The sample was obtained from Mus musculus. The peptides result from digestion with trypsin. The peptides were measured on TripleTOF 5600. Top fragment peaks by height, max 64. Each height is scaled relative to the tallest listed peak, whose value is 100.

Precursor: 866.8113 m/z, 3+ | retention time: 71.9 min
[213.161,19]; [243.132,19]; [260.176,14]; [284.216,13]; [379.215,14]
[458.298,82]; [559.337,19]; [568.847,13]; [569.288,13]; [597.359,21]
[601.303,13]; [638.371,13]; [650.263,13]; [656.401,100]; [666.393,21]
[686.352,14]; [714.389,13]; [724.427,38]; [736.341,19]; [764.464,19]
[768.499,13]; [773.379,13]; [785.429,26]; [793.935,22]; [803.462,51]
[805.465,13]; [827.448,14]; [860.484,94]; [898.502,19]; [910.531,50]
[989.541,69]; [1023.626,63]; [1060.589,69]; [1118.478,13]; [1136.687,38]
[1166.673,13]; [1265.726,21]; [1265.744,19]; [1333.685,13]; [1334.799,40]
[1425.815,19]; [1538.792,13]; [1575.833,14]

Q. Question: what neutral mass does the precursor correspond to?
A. 2597.412 Da, which is the difference m/z − 1.00728 multiplied by 3.

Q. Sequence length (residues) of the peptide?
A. 24 amino acid residues.

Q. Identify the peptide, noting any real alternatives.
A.
1. LVALQGQSLILEC(cam)IAEGFPTPTIK: 99%

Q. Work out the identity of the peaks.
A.
213.161: b2
458.298: y4
559.337: y5
656.401: y6
803.462: y7
860.484: y8
910.531: b9
989.541: y9
1023.626: b10
1060.589: y10
1136.687: b11
1265.744: b12
1333.685: y12
1575.833: y14